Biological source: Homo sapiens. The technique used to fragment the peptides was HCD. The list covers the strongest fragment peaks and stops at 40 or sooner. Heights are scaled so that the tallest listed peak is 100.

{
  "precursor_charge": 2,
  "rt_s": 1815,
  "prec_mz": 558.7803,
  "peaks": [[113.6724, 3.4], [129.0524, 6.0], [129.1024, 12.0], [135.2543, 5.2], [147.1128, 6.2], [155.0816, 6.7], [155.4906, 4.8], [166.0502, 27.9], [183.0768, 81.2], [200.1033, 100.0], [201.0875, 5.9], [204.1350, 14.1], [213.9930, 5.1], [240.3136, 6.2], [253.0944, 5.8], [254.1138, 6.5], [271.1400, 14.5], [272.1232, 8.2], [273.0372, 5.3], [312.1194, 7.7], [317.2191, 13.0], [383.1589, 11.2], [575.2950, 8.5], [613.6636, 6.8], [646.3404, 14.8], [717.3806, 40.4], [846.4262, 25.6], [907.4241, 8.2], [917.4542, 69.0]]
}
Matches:
  AQAEAAEQ[Deamidated]LGK (very high, 99%)
Modifications: deamidation on Q8; Formula: C46H77N13O19; Monoisotopic mass: 1115.5459 Da; Precursor mass error: +0.2 ppm; Share of listed intensity explained: 80%; Bonds covered: 7 of 10; Source protein: Rap1 GTPase-GDP dissociation stimulator 1 (RAP1GDS1, P52306); Position in protein: 432-442; Species: Homo sapiens; Observed mass: 1115.546 Da; Order not shown by the fragments: A1-Q2, A6-Q8
Fragment annotation:
ion	m/z
b2	200.10
b2-NH3	183.08
y9	917.45
y7	717.38
y8	846.43
y6	646.34
b3	271.14
y2	204.14
y3	317.22
y1-H2O	129.10
b4-NH3	383.16
int AEA	272.12
b3-NH3	254.11
y1	147.11
int AE	201.09